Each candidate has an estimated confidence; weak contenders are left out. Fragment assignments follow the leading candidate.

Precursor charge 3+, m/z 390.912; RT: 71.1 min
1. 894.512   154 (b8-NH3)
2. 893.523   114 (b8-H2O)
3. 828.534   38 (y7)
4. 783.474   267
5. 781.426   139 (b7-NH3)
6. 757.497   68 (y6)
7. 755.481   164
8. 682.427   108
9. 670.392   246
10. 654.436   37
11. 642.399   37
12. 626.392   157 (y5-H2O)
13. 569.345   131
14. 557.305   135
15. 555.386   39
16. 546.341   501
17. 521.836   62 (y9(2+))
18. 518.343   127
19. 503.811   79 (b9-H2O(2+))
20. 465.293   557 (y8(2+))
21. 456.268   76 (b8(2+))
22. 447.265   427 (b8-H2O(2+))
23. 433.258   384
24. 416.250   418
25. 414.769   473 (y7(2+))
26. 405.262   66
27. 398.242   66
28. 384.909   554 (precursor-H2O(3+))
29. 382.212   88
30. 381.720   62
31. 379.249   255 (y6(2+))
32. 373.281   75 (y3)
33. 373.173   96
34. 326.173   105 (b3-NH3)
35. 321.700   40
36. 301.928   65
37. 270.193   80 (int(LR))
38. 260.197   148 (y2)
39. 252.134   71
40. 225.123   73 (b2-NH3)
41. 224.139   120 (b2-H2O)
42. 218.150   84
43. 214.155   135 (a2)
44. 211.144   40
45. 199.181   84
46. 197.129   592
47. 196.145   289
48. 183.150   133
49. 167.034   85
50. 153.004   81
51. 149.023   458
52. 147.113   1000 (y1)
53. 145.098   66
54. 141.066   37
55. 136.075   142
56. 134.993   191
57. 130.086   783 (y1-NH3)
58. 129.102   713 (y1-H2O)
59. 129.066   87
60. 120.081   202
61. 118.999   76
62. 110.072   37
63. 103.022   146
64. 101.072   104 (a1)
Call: QLTALRDLIK [almost certain, 99%]
Modifications: none
Backbone bonds with an ion: 7 of 9
Observed mass: 1169.714 Da

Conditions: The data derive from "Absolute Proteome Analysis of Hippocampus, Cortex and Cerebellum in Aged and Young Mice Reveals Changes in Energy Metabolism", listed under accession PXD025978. Material from Mus musculus was analysed. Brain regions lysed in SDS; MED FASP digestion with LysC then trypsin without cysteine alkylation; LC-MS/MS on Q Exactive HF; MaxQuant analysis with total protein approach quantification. Experimental condition: strain: C57BL/10J; extract: SDS lysate, MED FASP LysC and trypsin digest. The proteins had been digested by trypsin. MS2 spectra: HCD, acquired on Q Exactive HF.